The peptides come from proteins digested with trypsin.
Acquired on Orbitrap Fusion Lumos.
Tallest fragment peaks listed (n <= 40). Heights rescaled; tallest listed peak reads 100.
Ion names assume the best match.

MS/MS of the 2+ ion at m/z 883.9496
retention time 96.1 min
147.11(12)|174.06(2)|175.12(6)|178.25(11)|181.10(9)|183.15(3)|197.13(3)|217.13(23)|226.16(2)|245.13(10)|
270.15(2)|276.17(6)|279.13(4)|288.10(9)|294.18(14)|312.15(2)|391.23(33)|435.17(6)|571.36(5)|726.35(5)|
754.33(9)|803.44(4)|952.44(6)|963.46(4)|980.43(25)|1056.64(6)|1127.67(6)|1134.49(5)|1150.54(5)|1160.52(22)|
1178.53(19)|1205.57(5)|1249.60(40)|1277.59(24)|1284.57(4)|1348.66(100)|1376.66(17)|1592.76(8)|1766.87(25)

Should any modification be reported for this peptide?
Yep: acetylation on the N-terminus.

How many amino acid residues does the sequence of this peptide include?
14 residues in total.

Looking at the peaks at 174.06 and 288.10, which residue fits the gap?
Taking the difference yields 114.04, in agreement with asparagine (N), residue mass 114.04.

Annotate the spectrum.
y1 +K = 147.11 | y2 +F = 294.18 | y3 +P = 391.23 | b1 +(+42.01)-M = 174.06 | b2 +N = 288.10 | b3 +F = 435.17 | b5 +YR = 754.33 | b7 +PE = 980.43 | b9 +PT = 1178.53 | b10 +V = 1277.59 | b11 +V = 1376.66 | y2-H2O = 276.17 | b9-H2O = 1160.52 | a10 = 1249.60 | a11 = 1348.66

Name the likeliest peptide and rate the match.
1) (+42.01)-MNFYRPEPTVVPFK (0.99)

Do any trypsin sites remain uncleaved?
No, none.

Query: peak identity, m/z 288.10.
What appears at m/z 288.10 is b2, namely the first 2 residues (MN), charge 1+.

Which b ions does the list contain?
b1, b2, b3, b5, b7, b9, b10 and b11.

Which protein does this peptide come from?
Annexin (g.32834, A0A1B6FG98, Cuerna arida), residues 1 to 14.